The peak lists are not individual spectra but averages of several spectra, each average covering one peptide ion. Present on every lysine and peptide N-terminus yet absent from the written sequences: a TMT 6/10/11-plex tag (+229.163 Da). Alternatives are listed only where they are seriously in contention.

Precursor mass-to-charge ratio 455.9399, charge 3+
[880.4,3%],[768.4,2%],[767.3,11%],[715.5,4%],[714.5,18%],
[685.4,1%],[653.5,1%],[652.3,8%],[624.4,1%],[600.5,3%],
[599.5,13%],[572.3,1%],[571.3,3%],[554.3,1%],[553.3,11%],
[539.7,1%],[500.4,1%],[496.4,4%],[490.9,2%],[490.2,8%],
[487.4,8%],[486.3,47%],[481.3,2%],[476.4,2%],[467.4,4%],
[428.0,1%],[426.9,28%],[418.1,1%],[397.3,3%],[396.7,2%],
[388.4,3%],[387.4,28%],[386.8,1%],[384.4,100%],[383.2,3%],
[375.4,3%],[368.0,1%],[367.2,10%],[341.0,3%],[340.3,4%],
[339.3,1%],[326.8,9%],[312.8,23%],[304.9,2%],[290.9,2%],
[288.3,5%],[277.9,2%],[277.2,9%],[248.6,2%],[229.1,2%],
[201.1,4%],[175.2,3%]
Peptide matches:
- HEGVDIVVIR [99%]
Calculated monoisotopic mass: 1364.7979 Da
Explained intensity: 82%
Order taken from the database: none
Labelled peaks:
- y1, 175.2
- b2(2+), 248.6
- b3(2+), 277.2
- y2, 288.3
- b4(2+), 326.8
- b1, 367.2
- b1 iso1, 368.0
- b5-H2O(2+), 375.4
- b5(2+), 384.4
- y3, 387.4
- y3 iso1, 388.4
- y8-H2O(2+), 426.9
- y4, 486.3
- y4 iso1, 487.4
- b7(2+), 490.2
- b2, 496.4
- b3, 553.3
- b3 iso1, 554.3
- y5, 599.5
- y5 iso1, 600.5
- b4, 652.3
- y6, 714.5
- y6 iso1, 715.5
- b5, 767.3
- b5 iso1, 768.4
- b6, 880.4

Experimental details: Material from Zea mays was analysed. Fragmentation was carried out by CID. Fragments were measured at unit resolution, so match them within 0.5 m/z.